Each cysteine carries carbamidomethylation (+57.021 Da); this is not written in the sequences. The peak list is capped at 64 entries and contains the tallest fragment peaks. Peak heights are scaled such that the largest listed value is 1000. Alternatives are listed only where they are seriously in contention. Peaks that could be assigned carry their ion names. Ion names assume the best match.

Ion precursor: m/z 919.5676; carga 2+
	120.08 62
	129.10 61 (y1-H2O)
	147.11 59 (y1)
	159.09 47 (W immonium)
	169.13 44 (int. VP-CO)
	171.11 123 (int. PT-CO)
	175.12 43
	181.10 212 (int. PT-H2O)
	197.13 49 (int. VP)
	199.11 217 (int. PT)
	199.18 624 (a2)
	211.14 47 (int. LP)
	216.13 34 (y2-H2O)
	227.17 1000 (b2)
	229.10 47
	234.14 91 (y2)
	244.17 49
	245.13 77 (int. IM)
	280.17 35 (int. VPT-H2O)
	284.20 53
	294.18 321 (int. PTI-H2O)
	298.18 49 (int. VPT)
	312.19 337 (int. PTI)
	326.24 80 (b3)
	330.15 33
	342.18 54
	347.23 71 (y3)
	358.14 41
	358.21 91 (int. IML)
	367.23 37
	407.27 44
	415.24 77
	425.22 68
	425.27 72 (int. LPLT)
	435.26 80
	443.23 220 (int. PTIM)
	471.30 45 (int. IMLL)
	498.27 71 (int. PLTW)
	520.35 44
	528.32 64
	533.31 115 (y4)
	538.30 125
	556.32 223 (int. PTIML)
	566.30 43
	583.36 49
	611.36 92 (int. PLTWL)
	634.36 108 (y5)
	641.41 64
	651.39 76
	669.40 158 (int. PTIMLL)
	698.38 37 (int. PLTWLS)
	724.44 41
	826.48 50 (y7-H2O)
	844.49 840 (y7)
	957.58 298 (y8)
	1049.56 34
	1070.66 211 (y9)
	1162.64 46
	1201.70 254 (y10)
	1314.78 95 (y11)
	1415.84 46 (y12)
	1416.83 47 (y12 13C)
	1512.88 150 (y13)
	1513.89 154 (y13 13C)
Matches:
- LIVPTIMLLPLTWLSK: near certain, 99%
Mods: none | Chemical formula: C90H152N18O20S | Source protein: NADH-ubiquinone oxidoreductase chain 4 (MT-ND4, P03905) | Observed mass: 1837.121 Da | Order taken from the database: P10-L11

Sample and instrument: Sample origin: Homo sapiens. The sample: strain: VCaP; material: prostate cancer cell line. Digestion of the proteins employed trypsin. Acquisition details: instrument Q Exactive Plus, fragmentation HCD.